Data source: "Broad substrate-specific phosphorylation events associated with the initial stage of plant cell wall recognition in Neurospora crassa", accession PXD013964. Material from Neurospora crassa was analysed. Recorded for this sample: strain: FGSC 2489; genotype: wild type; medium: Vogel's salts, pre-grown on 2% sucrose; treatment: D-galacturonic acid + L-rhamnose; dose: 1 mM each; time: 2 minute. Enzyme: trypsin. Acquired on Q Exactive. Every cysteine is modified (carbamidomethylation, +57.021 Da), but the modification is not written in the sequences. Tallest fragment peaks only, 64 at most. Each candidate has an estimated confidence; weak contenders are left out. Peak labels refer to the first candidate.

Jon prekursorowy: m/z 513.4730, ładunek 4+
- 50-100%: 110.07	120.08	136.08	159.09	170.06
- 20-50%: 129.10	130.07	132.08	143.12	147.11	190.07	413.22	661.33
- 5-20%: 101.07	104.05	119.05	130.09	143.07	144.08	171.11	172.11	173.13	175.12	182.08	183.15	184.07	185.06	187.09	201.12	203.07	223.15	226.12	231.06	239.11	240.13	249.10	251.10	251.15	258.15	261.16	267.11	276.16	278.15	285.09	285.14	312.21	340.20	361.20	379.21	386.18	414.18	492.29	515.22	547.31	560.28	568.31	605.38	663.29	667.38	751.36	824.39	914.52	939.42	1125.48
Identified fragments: immonium Q at 101.07, immonium M at 104.05, immonium H at 110.07, immonium F at 120.08, y_1-H2O at 129.10, y_1-NH3 at 130.09, immonium Y at 136.08, y_1 at 147.11, immonium W at 159.09, internal DD-CO at 203.07, internal HL-CO at 223.15, internal DD at 231.06, internal HE-CO at 239.11, internal HE-H2O at 249.10, internal HL at 251.15, y_2-H2O at 258.15, internal HE at 267.11, y_2 at 276.16, internal FH at 285.14, internal QHL at 379.21, internal TFH at 386.18, y_3 at 413.22, internal FHE at 414.18, internal TFHE at 515.22, y_4 at 560.28, y_5 at 661.33, y_6 at 824.39, y_7 at 939.42
Sequence: WDDMQHLWDYTFHEK
Probability correct: 99%
Error: -2.5 ppm | Share of listed intensity explained: 58% | Bonds covered: 7 of 14 | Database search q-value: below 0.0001 | Protein match: Actin-6 (arp2, Q1K5W6) | Position in protein: 86-100 | Neutral mass: 2049.863 Da | Residues whose order the peaks leave open: W1-W8